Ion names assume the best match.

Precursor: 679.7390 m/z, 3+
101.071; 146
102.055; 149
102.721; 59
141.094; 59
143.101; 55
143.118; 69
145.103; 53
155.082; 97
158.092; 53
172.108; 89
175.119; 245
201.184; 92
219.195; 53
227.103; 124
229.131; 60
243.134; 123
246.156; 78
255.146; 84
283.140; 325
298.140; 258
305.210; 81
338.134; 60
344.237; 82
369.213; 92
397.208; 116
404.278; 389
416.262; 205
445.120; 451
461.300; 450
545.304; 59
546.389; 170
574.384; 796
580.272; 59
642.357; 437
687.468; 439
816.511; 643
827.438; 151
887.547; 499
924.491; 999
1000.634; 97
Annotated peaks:
* 101.071 = Imm-Q
* 102.055 = Imm-E
* 155.082 = int. PG
* 158.092 = y1-NH3
* 175.119 = y1
* 227.103 = int. PE
* 229.131 = y2-NH3
* 243.134 = int. LE
* 246.156 = y2
* 283.140 = int. PGQ
* 298.140 = int. PEA
* 305.210 = whole tag
* 397.208 = int. PEAV
* 404.278 = b1
* 416.262 = y4
* 461.300 = b2
* 545.304 = y5
* 546.389 = a3
* 574.384 = b3
* 580.272 = int. PGQPEA
* 642.357 = y6
* 687.468 = b4
* 816.511 = b5
* 827.438 = y8
* 887.547 = b6
* 924.491 = y9
* 1000.634 = b7
Call: [+304.2054]-VGLLEALLPGQPEAVAR
Confidence: confident
Modified residues: an iTRAQ 8-plex tag on the N-terminus | Formula: C85[13C]7H157N24[15N]O26 | Error: +0.7 ppm | Backbone bonds with an ion: 14 of 16 | From protein: Glutathione synthetase (Gss, P46413) | Protein positions: 314-330

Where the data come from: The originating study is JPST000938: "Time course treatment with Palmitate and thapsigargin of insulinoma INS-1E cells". Material from Rattus rattus was analysed. Sample conditions: material: INS-1E insulinoma cells; strain: INS-1E. Peptides were generated by digestion with trypsin. Acquisition: HCD on LTQ Orbitrap Velos.